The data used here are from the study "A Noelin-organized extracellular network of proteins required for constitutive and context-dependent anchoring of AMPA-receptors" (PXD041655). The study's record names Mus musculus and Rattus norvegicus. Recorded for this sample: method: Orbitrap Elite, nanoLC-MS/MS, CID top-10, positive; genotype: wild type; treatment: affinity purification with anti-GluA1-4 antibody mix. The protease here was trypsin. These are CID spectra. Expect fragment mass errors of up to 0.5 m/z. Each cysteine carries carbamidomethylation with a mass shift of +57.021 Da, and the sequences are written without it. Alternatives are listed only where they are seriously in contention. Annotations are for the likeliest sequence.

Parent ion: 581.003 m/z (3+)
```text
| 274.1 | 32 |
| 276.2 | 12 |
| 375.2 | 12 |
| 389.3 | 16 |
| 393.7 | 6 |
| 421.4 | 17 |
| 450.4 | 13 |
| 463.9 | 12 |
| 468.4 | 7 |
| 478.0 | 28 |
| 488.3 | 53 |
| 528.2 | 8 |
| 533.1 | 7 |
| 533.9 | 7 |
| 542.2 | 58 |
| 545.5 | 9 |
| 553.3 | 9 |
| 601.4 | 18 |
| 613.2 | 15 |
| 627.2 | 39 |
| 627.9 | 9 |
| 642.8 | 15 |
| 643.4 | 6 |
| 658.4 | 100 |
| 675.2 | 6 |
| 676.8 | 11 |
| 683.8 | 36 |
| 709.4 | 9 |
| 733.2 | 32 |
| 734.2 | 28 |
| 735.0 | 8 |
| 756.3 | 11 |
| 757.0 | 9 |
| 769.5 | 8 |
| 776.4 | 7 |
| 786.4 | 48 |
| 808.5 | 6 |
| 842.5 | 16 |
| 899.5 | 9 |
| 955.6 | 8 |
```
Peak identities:
m/z 274.1: y2 +VR
m/z 389.3: y3 +D
m/z 488.3: y4 +V
m/z 601.4: y5 +L
m/z 658.4: y6 +G
m/z 786.4: y7 +Q
m/z 393.7: y7^2
m/z 899.5: y8 +L
m/z 450.4: y8^2
m/z 683.8: y12^2
m/z 733.2: y13^2 +V
m/z 276.2: b2 +FK
m/z 375.2: b3 +V
m/z 842.5: b7
m/z 955.6: b8 +L
m/z 542.2: b9^2 +Q
m/z 627.2: b11^2 +GL
m/z 676.8: b12^2 +V
Putative peptide: FKVPQQ[Deamidated]ILQGLVDVR (prob. 50%) or FKVPQ[Deamidated]QILQGLVDVR (prob. 45%)